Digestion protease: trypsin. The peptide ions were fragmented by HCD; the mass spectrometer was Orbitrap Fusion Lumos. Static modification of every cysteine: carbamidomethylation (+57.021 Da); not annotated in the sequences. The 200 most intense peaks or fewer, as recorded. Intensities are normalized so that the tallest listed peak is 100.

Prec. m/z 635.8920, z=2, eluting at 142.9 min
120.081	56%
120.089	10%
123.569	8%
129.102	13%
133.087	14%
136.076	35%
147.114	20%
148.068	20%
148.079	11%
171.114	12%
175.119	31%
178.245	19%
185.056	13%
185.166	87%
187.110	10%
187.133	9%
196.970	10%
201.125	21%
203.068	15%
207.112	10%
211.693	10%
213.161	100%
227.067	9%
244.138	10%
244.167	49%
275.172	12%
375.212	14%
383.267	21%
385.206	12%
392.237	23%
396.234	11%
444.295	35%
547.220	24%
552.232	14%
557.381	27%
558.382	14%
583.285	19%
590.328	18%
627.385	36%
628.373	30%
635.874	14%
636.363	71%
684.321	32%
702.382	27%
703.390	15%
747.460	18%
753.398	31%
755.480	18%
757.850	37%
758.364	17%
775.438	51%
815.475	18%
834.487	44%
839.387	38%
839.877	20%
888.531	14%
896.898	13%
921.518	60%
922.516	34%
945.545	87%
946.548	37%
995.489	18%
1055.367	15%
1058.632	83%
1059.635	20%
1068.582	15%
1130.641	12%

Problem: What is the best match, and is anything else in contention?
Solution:
1. IVIGLFGEVVPK (0.99)

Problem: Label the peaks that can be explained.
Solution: b(2) = 213.161; y(9) = 945.545; a(2) = 185.166; y(10) = 1058.632; imm. F = 120.081; y(7) = 775.438; y(2) = 244.167; y(9) iso1 = 946.548; precursor-NH3^2+ = 627.385; y(6) = 628.373; b(4) = 383.267; y(10) iso1 = 1059.635; y(1) = 147.114; y(8) = 888.531; y(1)-H2O = 129.102; internal-IG = 171.114

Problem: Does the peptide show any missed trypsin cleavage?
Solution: It has none.

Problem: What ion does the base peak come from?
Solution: The signal at m/z 213.161 is annotated b(2): the first 2 residues (IV), charge 1+.

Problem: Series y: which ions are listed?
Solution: y1, y2, y6, y7, y8, y9 and y10.

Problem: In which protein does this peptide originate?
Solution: Peptidyl-prolyl cis-trans isomerase 6 (cyn-6, P52014), residues 42 to 53.